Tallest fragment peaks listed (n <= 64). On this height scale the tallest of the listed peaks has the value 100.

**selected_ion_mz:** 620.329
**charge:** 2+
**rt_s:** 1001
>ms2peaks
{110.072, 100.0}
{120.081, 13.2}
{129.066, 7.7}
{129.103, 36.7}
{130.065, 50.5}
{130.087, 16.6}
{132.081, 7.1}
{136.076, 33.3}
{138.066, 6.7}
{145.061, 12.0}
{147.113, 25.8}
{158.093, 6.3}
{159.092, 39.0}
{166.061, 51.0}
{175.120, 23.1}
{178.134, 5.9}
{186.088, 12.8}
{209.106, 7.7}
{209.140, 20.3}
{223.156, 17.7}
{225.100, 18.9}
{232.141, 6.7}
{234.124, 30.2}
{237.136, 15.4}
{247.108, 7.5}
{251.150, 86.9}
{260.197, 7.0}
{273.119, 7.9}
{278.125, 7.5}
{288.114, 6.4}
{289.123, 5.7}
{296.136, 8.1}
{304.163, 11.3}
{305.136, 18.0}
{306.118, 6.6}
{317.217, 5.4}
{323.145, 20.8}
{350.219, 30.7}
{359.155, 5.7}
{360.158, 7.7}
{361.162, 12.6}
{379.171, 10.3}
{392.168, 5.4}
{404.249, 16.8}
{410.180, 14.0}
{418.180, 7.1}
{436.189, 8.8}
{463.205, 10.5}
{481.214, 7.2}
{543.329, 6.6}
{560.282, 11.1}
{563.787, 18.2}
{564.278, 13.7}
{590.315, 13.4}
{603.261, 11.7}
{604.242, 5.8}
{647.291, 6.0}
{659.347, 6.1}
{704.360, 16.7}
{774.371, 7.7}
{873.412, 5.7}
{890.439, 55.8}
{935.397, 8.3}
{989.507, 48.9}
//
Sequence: IHVWNGESGIK (prob. 99%)
Share of listed intensity explained: 52%; Backbone bonds with an ion: 9 of 10; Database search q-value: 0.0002; Protein: WD repeat-containing protein 82 (WDR82, Q6UXN9); Residues: 263-273; Observed mass: 1238.643 Da; Residues whose order the peaks leave open: G6-E7
Interpreted peaks: 110.072 is immonium H; 129.103 is y1-H2O; 130.087 is y1-NH3; 145.061 is internal SG; 147.113 is y1; 159.092 is immonium W; 209.140 is internal HV-CO; 223.156 is a2; 237.136 is internal HV; 251.150 is b2; 260.197 is y2; 317.217 is y3; 350.219 is b3; 404.249 is y4; 563.787 is y10++; 590.315 is y6; 704.360 is y7; 873.412 is y8-NH3; 890.439 is y8; 989.507 is y9

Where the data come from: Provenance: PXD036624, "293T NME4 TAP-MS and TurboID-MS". Organism of origin: Homo sapiens. Sample details: strain: HEK293T; material: cells; treatment: bait: NME4. Protease used: trypsin. MS2 spectra: HCD, acquired on Q Exactive HF.